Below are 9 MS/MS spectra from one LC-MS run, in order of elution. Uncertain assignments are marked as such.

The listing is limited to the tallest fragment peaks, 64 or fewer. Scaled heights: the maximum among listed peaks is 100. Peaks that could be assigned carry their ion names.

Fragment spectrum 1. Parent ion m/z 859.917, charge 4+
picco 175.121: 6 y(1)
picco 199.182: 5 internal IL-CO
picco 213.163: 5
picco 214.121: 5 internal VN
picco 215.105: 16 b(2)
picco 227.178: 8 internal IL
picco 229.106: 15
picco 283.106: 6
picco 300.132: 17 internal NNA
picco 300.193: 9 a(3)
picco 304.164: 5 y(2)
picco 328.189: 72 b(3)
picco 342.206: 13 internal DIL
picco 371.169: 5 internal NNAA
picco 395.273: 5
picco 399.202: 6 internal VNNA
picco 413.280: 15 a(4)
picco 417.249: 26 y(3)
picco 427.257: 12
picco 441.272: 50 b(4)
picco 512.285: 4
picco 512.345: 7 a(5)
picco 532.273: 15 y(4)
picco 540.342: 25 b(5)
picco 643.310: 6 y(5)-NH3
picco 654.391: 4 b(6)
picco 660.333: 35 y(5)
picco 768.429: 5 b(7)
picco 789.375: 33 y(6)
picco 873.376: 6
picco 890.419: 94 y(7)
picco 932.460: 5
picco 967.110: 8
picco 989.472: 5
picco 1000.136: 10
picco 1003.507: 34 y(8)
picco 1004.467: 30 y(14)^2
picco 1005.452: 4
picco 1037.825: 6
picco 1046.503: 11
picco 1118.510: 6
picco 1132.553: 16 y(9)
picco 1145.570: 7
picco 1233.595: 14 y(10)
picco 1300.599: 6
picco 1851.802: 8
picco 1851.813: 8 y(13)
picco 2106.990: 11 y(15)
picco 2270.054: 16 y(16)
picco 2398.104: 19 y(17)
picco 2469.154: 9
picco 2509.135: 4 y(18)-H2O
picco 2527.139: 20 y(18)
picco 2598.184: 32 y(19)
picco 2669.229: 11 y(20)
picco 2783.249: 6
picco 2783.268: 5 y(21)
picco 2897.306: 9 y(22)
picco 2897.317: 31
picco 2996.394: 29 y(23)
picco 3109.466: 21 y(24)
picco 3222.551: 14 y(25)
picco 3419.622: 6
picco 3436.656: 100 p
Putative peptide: VDILVNNAAEQYVRPC(gsh)ITEITEQDLER
Probability correct: 85%
Could also be: none in contention
Modified residues: glutathionylation on C16 | Share of listed intensity explained: 83% | Precursor neutral mass: 3435.639 Da

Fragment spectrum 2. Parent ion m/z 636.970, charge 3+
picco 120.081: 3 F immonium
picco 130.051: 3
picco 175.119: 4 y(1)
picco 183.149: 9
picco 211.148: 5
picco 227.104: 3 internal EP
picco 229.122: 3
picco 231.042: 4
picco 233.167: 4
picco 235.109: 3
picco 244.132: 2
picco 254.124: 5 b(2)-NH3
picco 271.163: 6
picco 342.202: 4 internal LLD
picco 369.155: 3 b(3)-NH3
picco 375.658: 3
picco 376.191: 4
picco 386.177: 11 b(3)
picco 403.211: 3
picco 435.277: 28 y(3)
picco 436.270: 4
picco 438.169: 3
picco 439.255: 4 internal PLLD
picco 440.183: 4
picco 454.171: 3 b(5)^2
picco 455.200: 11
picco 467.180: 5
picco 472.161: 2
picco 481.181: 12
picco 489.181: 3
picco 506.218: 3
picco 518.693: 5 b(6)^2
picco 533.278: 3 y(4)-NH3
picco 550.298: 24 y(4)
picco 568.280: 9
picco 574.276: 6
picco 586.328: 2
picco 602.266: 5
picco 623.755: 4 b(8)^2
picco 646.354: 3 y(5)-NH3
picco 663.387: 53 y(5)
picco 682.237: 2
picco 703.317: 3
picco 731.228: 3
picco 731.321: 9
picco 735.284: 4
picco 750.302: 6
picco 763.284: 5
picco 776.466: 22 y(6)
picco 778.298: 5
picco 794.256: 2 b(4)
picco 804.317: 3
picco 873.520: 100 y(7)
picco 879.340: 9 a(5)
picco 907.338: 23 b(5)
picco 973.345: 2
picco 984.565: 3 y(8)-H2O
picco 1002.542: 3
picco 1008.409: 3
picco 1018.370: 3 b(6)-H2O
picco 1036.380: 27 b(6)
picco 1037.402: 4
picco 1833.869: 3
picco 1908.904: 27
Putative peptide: NRDC(gsh)LEPLLDFLR
Probability correct: 80%
Could also be: none in contention
Precursor neutral mass: 1907.888 Da

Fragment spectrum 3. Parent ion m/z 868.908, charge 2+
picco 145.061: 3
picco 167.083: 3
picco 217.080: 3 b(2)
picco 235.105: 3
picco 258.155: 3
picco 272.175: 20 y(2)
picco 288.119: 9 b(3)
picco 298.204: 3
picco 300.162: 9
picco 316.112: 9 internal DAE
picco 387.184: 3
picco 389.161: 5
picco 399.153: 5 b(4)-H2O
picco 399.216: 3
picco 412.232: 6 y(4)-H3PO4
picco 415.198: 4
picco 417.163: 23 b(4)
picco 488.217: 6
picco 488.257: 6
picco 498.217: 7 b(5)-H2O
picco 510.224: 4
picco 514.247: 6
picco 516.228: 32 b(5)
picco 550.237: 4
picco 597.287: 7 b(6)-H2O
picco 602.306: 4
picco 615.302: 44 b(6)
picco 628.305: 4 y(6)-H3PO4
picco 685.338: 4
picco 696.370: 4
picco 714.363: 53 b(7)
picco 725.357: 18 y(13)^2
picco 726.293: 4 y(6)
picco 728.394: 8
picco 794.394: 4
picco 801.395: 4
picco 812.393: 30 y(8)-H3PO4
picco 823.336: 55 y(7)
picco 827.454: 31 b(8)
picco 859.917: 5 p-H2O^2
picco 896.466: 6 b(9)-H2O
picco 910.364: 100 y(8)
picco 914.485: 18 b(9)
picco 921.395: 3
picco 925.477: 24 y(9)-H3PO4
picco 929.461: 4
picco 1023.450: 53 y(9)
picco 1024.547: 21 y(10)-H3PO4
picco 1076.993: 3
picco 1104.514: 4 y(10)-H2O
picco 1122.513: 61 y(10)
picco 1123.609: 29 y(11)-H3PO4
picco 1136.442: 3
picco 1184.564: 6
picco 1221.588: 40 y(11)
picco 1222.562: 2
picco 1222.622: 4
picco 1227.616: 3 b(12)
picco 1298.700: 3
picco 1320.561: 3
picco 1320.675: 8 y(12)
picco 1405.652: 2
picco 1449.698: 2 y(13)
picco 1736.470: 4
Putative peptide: TDAEVVVISPSEAS(ph)PR
Probability correct: 95%
Could also be: none in contention
Modified residues: phosphorylation on S14 | Share of listed intensity explained: 85% | Precursor neutral mass: 1735.801 Da

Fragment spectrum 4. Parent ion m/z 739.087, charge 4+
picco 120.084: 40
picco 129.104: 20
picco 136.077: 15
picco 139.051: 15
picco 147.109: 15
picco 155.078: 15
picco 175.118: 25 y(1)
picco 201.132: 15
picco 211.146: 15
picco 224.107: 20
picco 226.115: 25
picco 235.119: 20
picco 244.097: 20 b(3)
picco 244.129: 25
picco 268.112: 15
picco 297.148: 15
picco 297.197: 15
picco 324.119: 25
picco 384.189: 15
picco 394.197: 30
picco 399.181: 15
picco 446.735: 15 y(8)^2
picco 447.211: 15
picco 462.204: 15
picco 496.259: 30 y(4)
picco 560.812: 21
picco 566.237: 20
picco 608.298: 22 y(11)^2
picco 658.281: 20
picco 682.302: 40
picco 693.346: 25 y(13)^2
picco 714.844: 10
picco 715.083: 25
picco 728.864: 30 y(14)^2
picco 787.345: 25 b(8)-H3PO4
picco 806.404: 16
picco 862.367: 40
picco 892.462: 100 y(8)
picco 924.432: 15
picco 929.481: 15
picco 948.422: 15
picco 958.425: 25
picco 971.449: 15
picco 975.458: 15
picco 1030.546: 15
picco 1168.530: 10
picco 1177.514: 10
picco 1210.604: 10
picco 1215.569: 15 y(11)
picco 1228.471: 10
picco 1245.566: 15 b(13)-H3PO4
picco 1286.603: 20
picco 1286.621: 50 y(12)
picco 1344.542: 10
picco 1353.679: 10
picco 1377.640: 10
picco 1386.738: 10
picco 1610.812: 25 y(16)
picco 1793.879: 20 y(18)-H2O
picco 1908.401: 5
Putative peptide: AN(deam)GVS(ph)NNFGLSNSPGAVAGEHPLGEHPSR
Probability correct: 85%
Could also be: none in contention
Modified residues: deamidation on N2 and phosphorylation on S5 | Share of listed intensity explained: 34% | Precursor neutral mass: 2952.319 Da

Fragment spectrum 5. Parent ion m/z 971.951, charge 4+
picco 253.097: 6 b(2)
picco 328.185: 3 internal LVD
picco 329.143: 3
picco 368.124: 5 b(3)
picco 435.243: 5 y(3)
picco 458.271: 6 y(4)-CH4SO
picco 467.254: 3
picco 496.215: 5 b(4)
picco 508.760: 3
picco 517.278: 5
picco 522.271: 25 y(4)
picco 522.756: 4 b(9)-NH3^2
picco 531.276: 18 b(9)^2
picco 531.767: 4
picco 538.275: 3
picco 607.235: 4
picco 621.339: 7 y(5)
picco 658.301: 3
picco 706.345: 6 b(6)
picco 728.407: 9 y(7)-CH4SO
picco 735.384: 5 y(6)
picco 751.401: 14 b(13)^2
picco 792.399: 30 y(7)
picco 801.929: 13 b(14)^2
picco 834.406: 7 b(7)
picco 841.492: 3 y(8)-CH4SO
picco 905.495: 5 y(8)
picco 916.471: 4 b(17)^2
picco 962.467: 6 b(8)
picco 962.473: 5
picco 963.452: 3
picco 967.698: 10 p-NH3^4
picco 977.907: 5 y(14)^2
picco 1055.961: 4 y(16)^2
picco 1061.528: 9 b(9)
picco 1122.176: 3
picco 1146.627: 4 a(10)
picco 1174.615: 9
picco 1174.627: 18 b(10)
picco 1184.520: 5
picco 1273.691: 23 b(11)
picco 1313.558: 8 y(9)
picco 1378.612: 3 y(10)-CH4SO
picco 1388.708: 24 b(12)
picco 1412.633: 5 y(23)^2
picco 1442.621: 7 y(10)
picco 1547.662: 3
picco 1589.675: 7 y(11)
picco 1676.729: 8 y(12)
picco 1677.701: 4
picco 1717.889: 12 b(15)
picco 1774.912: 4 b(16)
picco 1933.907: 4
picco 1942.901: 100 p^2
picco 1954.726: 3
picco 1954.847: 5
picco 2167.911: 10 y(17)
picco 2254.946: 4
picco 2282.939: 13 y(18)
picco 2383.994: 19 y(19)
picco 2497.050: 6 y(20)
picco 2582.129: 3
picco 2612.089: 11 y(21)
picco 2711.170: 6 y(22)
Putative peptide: DHDKPIQQVLVDLTDGGVDYSFEC(gsh)IGNVSIM(ox)R
Probability correct: 90%
Could also be: none in contention
Modified residues: glutathionylation on C24 and oxidation on M31 | Share of listed intensity explained: 87% | Precursor neutral mass: 3883.775 Da

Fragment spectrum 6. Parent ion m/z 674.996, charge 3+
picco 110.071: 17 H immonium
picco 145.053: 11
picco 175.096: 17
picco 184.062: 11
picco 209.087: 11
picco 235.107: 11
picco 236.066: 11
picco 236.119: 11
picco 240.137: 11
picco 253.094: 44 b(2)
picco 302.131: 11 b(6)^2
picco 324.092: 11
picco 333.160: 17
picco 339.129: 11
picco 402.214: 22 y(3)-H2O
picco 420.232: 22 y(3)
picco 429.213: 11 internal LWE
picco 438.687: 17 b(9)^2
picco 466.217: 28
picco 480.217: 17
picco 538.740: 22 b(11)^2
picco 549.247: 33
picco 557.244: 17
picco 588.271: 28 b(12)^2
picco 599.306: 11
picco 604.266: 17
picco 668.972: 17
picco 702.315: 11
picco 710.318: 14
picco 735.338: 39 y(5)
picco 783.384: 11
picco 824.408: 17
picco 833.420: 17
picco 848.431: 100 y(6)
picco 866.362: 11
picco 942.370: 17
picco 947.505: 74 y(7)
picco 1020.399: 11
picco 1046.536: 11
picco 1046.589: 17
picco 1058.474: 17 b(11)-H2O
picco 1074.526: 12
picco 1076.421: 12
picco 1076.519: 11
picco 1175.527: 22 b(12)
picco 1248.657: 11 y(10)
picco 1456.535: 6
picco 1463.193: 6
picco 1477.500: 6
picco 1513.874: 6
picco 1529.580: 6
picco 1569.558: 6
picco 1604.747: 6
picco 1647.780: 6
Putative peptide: DHGGVHDGTTVVLWEW(ox)AK
Probability correct: 20%
Could also be: DHGGVHDGTTVVLW(ox)EWAK - 15%
Too few site-determining ions to place the modification firmly.
Precursor neutral mass: 2021.966 Da

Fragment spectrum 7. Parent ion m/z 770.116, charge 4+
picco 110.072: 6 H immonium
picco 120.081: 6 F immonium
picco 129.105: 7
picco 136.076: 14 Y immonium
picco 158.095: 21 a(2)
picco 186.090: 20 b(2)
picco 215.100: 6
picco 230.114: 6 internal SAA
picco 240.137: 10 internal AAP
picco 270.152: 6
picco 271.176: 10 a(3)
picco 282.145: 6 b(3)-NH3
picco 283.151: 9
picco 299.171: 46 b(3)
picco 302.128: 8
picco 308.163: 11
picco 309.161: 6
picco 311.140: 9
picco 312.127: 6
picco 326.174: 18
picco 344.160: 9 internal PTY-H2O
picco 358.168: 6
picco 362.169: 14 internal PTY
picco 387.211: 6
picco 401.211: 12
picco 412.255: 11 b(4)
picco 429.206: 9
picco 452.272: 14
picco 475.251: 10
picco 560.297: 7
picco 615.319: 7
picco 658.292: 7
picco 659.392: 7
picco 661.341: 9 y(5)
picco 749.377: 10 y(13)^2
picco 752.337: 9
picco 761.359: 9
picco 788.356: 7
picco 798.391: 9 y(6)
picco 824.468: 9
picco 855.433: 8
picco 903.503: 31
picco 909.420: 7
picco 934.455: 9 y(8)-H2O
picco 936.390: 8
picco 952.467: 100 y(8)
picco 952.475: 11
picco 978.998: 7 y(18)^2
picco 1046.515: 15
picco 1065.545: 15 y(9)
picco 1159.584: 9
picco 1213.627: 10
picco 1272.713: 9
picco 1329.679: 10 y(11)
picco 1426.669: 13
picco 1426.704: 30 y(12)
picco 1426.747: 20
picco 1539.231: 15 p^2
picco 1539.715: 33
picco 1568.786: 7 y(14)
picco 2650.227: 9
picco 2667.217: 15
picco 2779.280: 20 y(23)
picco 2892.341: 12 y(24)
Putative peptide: NALLSDVC(gsh)ISTSAAPTYLPGHHFETK
Probability correct: 35%
Could also be: none in contention
Precursor neutral mass: 3076.435 Da

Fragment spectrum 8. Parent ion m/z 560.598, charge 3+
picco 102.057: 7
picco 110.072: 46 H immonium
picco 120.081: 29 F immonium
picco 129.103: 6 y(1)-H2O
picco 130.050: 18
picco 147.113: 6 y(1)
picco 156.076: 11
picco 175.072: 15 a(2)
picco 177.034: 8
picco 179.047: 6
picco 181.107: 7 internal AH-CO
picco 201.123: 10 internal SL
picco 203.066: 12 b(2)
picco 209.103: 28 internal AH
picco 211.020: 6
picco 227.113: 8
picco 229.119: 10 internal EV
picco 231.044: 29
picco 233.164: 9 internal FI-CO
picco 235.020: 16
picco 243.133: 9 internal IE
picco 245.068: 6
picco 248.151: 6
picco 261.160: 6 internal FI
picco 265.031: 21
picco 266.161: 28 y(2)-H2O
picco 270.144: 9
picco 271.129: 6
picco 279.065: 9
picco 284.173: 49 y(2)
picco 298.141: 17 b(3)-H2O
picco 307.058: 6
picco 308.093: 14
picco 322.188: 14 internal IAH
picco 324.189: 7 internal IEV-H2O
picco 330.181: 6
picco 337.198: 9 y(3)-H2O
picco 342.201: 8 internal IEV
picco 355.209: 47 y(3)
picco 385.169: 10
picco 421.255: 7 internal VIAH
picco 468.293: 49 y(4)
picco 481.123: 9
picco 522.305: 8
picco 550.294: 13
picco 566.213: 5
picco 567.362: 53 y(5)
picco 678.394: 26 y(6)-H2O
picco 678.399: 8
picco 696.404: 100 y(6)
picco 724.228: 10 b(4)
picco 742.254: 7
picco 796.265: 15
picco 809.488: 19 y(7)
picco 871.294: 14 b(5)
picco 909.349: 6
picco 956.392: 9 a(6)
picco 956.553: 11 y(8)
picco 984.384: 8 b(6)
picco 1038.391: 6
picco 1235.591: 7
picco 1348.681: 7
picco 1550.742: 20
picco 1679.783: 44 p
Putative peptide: DSLC(gsh)FIEVIAHK
Probability correct: 90%
Could also be: none in contention
Modified residues: glutathionylation on C4 | Share of listed intensity explained: 70% | Precursor neutral mass: 1678.772 Da

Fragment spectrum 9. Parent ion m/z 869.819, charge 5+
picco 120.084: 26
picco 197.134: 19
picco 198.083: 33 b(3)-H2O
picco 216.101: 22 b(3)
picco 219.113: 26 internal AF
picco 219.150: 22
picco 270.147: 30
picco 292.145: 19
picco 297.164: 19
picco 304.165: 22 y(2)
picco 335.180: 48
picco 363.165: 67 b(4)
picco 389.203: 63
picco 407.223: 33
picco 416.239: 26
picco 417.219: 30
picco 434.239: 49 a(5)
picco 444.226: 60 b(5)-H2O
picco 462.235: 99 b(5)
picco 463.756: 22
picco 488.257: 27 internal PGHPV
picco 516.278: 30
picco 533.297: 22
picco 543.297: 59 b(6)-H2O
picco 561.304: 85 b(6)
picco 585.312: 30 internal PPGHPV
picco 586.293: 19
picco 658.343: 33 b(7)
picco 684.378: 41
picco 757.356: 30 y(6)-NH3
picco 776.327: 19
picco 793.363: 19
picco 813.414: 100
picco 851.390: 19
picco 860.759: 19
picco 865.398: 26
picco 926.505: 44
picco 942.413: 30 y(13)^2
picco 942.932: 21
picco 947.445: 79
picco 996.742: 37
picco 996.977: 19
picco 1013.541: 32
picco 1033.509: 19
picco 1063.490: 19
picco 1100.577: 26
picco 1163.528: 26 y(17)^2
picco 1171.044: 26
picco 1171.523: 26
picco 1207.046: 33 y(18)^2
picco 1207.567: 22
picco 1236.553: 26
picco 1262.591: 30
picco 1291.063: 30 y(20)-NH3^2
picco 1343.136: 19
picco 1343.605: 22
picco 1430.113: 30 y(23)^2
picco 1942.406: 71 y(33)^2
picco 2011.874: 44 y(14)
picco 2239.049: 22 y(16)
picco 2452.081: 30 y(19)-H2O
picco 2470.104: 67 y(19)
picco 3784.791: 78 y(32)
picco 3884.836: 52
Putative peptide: GSAFVVPPGHPVVEISSSQGSSNLQVVC(gsh)FEINAERNER
Probability correct: 35%
Could also be: none in contention
Precursor neutral mass: 4344.059 Da

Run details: Sample details: organism: Hordeum vulgare; strain: Golden Promise; material: embryo; extract: phosphopeptide enrichment (HAMMOC, titania). The peptides come from proteins digested with trypsin. Tandem mass spectra were obtained on TripleTOF 5600.